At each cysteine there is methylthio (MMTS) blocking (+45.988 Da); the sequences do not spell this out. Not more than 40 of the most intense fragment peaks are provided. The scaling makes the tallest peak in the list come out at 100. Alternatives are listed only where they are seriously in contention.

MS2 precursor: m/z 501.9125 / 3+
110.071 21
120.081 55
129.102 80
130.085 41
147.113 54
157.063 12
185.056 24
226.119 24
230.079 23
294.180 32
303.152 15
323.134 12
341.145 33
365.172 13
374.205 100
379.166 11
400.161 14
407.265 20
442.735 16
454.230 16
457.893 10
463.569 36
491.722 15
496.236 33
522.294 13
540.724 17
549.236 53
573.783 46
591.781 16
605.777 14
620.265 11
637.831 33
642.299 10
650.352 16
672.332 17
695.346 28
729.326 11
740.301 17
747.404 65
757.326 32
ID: NS(+27.99)KFDHPQDIFK (prob. 85%) / (+27.99)-NSKFDHPQDIFK (prob. 5%)
PTMs: formylation on S2; Elemental formula: C68H98N18O21; Calculated monoisotopic mass: 1502.7154 Da; Precursor mass error: +0.2 ppm; Bonds covered: 10 of 11; Source protein: Uncharacterized protein (POCTA_138.1.T0030431, A0A8S1RZB4); Location: 3671-3682; Neutral mass: 1502.716 Da; Order not fixed by the main ion series: F4-D5
Labelled peaks under the best match:
110.071 → immonium H
120.081 → immonium F
129.102 → y1-H2O
130.085 → y1-NH3
147.113 → y1
226.119 → int(PQ)
230.079 → b2
294.180 → y2
341.145 → b3-NH3
374.205 → y6++
379.166 → b6++
400.161 → int(FDH)
407.265 → y3
442.735 → y7++
454.230 → int(PQDI)
491.722 → b8++
496.236 → precursor-NH3+++
522.294 → y4
540.724 → b9-NH3++
549.236 → b9++
573.783 → y9++
605.777 → b10++
620.265 → b5
637.831 → y10++
650.352 → y5
695.346 → y11++
729.326 → a6
740.301 → b6-NH3
747.404 → y6
757.326 → b6

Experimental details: Proteins were subjected to digestion with trypsin. The experiment used LTQ Orbitrap Elite as its mass spectrometer.